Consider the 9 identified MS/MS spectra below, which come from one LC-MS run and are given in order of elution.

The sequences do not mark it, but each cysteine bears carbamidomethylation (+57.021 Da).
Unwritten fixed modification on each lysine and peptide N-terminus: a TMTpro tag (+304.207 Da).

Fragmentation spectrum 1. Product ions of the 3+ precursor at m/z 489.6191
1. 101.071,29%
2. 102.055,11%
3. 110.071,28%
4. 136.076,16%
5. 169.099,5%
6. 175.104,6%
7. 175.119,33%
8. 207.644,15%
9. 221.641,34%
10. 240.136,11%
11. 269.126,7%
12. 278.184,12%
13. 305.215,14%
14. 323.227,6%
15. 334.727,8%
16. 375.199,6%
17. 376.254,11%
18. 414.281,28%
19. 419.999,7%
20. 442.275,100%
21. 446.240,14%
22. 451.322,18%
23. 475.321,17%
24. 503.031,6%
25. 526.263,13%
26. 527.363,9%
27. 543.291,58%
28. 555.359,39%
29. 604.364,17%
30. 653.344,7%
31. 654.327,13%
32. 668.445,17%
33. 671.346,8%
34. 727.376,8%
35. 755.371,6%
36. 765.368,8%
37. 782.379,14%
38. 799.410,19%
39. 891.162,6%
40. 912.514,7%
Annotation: [(175.119, "y1 +R"), (375.199, "y3 +AE"), (446.240, "y4 +A"), (543.291, "y5 +P"), (671.346, "y6 +Q"), (799.410, "y7 +Q"), (442.275, "b1 +H"), (221.641, "b1++"), (555.359, "b2 +L"), (278.184, "b2++"), (668.445, "b3 +L"), (334.727, "b3++"), (526.263, "y5-NH3"), (653.344, "y6-H2O"), (654.327, "y6-NH3"), (782.379, "y7-NH3"), (414.281, "a1"), (527.363, "a2"), (169.099, "PA internal"), (240.136, "PAA internal"), (101.071, "Imm-Q"), (102.055, "Imm-E"), (110.071, "Imm-H"), (305.215, "tag ion")]
Top hit: HLLQQPAAER
Chance of being right: 99%
Monoisotopic mass: 1465.8326 Da
Mass error: +2.0 ppm
Share of listed intensity explained: 76%
Bonds covered: 8 of 9
Species: Mus musculus
Residues the ladder does not order: A8-E9

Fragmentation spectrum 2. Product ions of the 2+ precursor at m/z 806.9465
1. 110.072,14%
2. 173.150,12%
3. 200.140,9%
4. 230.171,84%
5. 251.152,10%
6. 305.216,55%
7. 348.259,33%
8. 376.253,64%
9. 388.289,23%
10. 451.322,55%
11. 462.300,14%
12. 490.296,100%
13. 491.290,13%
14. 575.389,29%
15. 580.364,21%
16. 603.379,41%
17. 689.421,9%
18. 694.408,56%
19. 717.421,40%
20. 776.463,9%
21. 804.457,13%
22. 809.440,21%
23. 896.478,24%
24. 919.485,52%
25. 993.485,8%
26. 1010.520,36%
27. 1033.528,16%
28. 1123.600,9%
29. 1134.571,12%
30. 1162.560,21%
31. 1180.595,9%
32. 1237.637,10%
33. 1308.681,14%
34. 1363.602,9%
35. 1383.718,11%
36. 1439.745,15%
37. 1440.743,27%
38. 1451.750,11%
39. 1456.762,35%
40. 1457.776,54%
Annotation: [(451.322, "y1 +K"), (580.364, "y2 +E"), (694.408, "y3 +N"), (809.440, "y4 +D"), (896.478, "y5 +S"), (1010.520, "y6 +N"), (1123.600, "y7 +I"), (1237.637, "y8 +N"), (376.253, "b1 +A"), (490.296, "b2 +N"), (603.379, "b3 +I"), (717.421, "b4 +N"), (804.457, "b5 +S"), (919.485, "b6 +D"), (1033.528, "b7 +N"), (1162.560, "b8 +E"), (993.485, "y6-NH3"), (348.259, "a1"), (462.300, "a2"), (575.389, "a3"), (776.463, "a5"), (1134.571, "a8"), (305.216, "tag ion")]
Top hit: ANINSDNEK
Chance of being right: 99%
Monoisotopic mass: 1611.8713 Da
Mass error: +4.4 ppm
Share of listed intensity explained: 67%
Bonds covered: 8 of 8
Species: Mus musculus
Residues the ladder does not order: none

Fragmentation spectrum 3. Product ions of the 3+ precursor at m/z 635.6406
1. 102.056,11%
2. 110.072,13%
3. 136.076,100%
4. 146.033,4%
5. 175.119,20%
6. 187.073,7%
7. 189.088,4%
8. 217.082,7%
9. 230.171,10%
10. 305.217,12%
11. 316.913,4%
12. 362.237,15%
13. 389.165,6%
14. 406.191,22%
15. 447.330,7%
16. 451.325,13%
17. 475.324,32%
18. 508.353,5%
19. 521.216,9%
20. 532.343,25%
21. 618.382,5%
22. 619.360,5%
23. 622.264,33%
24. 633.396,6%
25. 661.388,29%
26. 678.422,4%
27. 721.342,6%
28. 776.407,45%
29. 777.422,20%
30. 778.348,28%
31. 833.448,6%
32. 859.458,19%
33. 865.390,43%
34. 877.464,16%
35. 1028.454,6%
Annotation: [(175.119, "y1 +R"), (406.191, "y3 +CA"), (521.216, "y4 +D"), (622.264, "y5 +T"), (721.342, "y6 +V"), (778.348, "y7 +G"), (865.390, "y8 +S"), (1028.454, "y9 +Y"), (362.237, "b1 +G"), (475.324, "b2 +L"), (532.343, "b3 +G"), (661.388, "b4 +E"), (776.407, "b5 +D"), (877.464, "b6 +T"), (389.165, "y3-NH3"), (859.458, "b6-H2O"), (447.330, "a2"), (633.396, "a4"), (187.073, "GE internal"), (189.088, "DT-CO internal"), (217.082, "DT internal"), (102.056, "Imm-E"), (136.076, "Imm-Y"), (305.217, "tag ion")]
Top hit: GLGEDTYSGVTDCAR
Chance of being right: 99%
Monoisotopic mass: 1903.8906 Da
Mass error: +4.9 ppm
Share of listed intensity explained: 85%
Bonds covered: 13 of 14
Species: Mus musculus
Residues the ladder does not order: C13-A14

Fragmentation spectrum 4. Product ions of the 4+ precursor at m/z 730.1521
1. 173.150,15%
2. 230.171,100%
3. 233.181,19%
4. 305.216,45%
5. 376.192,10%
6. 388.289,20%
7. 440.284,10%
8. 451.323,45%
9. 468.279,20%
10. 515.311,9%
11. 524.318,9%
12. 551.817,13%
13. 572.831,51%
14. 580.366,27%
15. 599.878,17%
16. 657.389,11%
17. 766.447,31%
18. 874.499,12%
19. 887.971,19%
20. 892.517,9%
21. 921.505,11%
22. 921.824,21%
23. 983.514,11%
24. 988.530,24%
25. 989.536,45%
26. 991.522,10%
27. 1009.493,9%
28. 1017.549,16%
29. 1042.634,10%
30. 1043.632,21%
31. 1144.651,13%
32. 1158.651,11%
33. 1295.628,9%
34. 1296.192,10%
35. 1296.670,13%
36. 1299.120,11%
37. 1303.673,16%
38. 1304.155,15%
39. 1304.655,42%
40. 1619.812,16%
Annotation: [(451.323, "y1 +K"), (580.366, "y2 +E"), (766.447, "y3 +W"), (599.878, "y4++ +K"), (657.389, "y5++ +D"), (887.971, "y9++"), (468.279, "b1 +Y"), (515.311, "b3++ +KE"), (440.284, "a1"), (305.216, "tag ion")]
Top hit: YKENSQMDDKWEK
Chance of being right: 99%
Monoisotopic mass: 2916.5798 Da
Mass error: -0.2 ppm
Share of listed intensity explained: 28%
Bonds covered: 8 of 12
Species: Mus musculus
Residues the ladder does not order: K2-E3, S5-D8

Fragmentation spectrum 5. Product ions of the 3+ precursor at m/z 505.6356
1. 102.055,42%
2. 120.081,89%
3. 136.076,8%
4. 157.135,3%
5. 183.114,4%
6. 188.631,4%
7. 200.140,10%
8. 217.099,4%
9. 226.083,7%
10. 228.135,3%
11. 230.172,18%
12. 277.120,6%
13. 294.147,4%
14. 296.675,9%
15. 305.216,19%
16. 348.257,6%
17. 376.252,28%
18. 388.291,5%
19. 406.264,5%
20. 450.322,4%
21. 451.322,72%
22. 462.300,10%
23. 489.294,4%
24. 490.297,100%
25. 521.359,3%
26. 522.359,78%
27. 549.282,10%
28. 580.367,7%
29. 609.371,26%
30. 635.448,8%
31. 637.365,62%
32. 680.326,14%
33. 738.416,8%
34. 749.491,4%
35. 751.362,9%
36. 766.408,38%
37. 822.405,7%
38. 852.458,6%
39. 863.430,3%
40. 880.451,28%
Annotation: [(451.322, "y1 +K"), (522.359, "y2 +A"), (635.448, "y3 +L"), (749.491, "y4 +N"), (376.252, "b1 +A"), (490.297, "b2 +N"), (637.365, "b3 +F"), (766.408, "b4 +E"), (880.451, "b5 +N"), (863.430, "b5-NH3"), (348.257, "a1"), (462.300, "a2"), (609.371, "a3"), (738.416, "a4"), (852.458, "a5"), (200.140, "NL-CO internal"), (228.135, "NL internal"), (277.120, "FE internal"), (102.055, "Imm-E"), (120.081, "Imm-F"), (305.216, "tag ion")]
Top hit: ANFENLAK
Chance of being right: 99%
Monoisotopic mass: 1513.8750 Da
Mass error: +6.6 ppm
Share of listed intensity explained: 83%
Bonds covered: 7 of 7
Species: Mus musculus
Residues the ladder does not order: none

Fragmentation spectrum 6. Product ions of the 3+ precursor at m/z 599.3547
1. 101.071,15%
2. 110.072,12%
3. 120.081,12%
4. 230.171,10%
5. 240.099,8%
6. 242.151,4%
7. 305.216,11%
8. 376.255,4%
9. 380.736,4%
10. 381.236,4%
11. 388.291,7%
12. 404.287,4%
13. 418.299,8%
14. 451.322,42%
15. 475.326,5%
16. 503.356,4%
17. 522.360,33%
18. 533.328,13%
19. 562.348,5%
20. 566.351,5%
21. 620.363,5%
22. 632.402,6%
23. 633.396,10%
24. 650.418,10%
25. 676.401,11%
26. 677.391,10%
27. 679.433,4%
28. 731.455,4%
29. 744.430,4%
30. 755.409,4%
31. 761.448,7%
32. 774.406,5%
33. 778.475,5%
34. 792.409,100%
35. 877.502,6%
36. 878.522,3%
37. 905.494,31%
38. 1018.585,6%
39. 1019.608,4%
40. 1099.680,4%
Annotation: [(451.322, "y1 +K"), (522.360, "y2 +A"), (650.418, "y3 +Q"), (778.475, "y4 +Q"), (418.299, "b1 +L"), (533.328, "b2 +D"), (620.363, "b3 +S"), (792.409, "b5 +GD"), (905.494, "b6 +L"), (1018.585, "b7 +L"), (633.396, "y3-NH3"), (761.448, "y4-NH3"), (774.406, "b5-H2O"), (877.502, "a6"), (242.151, "LQ internal"), (101.071, "Imm-Q"), (305.216, "tag ion")]
Top hit: LDSGDLLQQAK
Chance of being right: 99%
Monoisotopic mass: 1795.0337 Da
Mass error: +4.8 ppm
Share of listed intensity explained: 70%
Bonds covered: 9 of 10
Species: Mus musculus
Residues the ladder does not order: G4-D5

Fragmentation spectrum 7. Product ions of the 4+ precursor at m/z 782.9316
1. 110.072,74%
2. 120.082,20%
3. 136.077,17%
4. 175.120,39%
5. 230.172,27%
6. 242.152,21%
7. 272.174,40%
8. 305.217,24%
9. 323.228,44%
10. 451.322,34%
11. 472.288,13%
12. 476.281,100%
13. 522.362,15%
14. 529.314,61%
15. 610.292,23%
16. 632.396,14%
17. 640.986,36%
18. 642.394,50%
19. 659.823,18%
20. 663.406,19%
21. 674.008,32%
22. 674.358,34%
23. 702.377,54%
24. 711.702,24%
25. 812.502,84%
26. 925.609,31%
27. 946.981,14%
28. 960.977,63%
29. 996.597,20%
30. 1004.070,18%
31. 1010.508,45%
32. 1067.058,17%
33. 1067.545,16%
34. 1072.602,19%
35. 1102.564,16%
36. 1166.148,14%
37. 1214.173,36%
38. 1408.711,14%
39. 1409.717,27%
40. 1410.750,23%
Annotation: [(175.120, "y1 +R"), (472.288, "y4 +PVT"), (529.314, "y5 +G"), (642.394, "y6 +L"), (812.502, "y8 +GL"), (1004.070, "y20++"), (1072.602, "y21++ +H"), (1214.173, "y24++ +PSV"), (476.281, "b2 +GN"), (702.377, "b4 +PE"), (960.977, "b16++"), (640.986, "b16+++"), (1010.508, "b17++ +V"), (674.008, "b17+++"), (1067.058, "b18++ +L"), (711.702, "b18+++"), (1102.564, "b19++ +A"), (242.152, "ALG internal"), (110.072, "Imm-H"), (305.217, "tag ion")]
Top hit: GNPEPSVHCARPEGGAVLALGLLGPVTR
Chance of being right: 90%
Monoisotopic mass: 3127.6885 Da
Mass error: +2.8 ppm
Share of listed intensity explained: 64%
Bonds covered: 13 of 27
Species: Mus musculus
Residues the ladder does not order: G1-N2, P3-E4, P5-V7, C9-A16, G21-L22, P25-T27

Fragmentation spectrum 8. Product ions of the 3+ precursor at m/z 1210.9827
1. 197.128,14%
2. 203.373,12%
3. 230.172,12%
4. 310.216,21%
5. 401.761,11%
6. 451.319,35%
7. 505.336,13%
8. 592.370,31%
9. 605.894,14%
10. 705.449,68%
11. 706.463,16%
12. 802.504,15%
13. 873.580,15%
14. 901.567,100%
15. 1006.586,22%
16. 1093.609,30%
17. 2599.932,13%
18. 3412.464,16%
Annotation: [(451.319, "y1 +K"), (1006.586, "y6"), (1093.609, "y7 +S"), (505.336, "b2 +SI"), (592.370, "b3 +S"), (705.449, "b4 +L"), (802.504, "b5 +P"), (901.567, "b6 +V"), (873.580, "a6"), (197.128, "PV internal"), (310.216, "LPV internal")]
Top hit: SISLPVPVLVEDTSSSSEYGSVSPDTELK
Chance of being right: 90%
Monoisotopic mass: 3629.9061 Da
Mass error: +5.6 ppm
Share of listed intensity explained: 80%
Bonds covered: 8 of 28
Species: Mus musculus
Residues the ladder does not order: S1-I2, P7-V22, P24-L28

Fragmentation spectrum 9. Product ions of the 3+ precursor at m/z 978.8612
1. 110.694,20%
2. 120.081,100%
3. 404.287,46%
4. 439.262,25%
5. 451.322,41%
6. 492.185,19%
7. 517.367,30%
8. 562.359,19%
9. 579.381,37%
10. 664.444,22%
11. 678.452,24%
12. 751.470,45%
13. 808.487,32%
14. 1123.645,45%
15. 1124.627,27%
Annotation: [(451.322, "y1 +K"), (579.381, "y2 +Q"), (678.452, "y3 +V"), (404.287, "b1 +V"), (517.367, "b2 +I"), (664.444, "b3 +F"), (751.470, "b4 +S"), (808.487, "b5 +G"), (1123.645, "b8 +SLD"), (562.359, "y2-NH3"), (120.081, "Imm-F")]
Top hit: VIFSGSLDFFSDAFFNSAVQK
Chance of being right: 90%
Monoisotopic mass: 2933.5460 Da
Mass error: +5.4 ppm
Share of listed intensity explained: 83%
Bonds covered: 9 of 20
Species: Mus musculus
Residues the ladder does not order: S6-D8, F9-A18

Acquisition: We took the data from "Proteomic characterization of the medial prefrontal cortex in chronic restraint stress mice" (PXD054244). The sample derives from Mus musculus. Conditions of this sample: material: medial prefrontal cortex. Peptides were produced with trypsin as the protease. Data were collected on Orbitrap Fusion Lumos.